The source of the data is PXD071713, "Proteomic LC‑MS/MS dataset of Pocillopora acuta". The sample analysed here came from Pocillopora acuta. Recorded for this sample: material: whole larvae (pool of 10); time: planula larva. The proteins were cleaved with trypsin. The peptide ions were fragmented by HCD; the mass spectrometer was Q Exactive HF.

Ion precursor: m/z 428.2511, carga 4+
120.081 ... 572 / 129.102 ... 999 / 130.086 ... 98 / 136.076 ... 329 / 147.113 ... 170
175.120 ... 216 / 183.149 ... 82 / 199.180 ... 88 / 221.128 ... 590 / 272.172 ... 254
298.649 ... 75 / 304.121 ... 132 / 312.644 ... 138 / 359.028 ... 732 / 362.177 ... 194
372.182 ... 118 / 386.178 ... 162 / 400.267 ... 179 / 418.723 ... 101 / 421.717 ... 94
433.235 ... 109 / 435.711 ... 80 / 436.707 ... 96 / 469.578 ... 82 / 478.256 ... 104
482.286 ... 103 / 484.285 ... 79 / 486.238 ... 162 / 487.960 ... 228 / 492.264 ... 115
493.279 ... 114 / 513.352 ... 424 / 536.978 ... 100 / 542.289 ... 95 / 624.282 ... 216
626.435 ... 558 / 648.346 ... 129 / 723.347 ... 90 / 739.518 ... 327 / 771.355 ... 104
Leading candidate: TFQDRSHVIILKPR - 55%; or TFQDRSHVIIIKPR - 25%; or TFQDRSHVILLKPR - 15%
Assigned peaks under the best match: 120.081 (immonium F) | 175.120 (y(1)) | 221.128 (a(2)) | 272.172 (y(2)) | 400.267 (y(3)) | 436.707 (b(7)++) | 486.238 (b(8)++) | 487.960 (y(12)+++) | 513.352 (y(4)) | 536.978 (y(13)+++) | 626.435 (y(5)) | 739.518 (y(6))